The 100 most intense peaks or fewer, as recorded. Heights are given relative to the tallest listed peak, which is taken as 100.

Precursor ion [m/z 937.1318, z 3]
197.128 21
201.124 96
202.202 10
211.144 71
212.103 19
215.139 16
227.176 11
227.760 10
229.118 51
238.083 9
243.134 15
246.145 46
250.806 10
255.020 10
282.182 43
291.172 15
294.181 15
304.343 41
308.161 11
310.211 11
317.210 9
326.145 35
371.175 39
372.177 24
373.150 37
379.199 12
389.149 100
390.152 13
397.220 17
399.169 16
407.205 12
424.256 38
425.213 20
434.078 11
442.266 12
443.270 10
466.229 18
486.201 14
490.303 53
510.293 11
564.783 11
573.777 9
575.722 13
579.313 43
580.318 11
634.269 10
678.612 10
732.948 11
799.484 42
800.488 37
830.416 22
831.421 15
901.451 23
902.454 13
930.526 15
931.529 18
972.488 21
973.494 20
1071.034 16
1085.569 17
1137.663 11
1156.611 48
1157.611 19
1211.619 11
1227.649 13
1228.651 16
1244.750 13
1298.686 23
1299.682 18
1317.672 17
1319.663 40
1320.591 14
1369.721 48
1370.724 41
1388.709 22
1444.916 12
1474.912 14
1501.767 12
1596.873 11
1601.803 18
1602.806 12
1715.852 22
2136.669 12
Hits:
  DLC[+57.0215]PLAPNNVNTMAAAALAAHNLGFDK [0.98]
Modifications: carbamidomethylation on C3
Error: +1.7 ppm
Backbone bonds with an ion: 15 of 26
Neutral mass: 2808.374 Da
Assigned peaks: 201.124 a2, 229.118 b2, 282.182 int(PLA), 326.145 int(PNN), 371.175 int(LC[+57.0215]P), 389.149 b3, 390.152 b3 isotope, 425.213 int(PNNV), 466.229 y4, 486.201 b4, 579.313 y5, 580.318 y5 isotope, 830.416 y7, 831.421 y7 isotope, 901.451 y8, 902.454 y8 isotope, 972.488 y9, 973.494 y9 isotope, 1085.569 y10, 1156.611 y11, 1157.611 y11 isotope, 1227.649 y12, 1228.651 y12 isotope, 1298.686 y13, 1299.682 y13 isotope, 1369.721 y14, 1370.724 y14 isotope, 1601.803 y16, 1602.806 y16 isotope, 1715.852 y17

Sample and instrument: Digested with trypsin. Run on Q Exactive.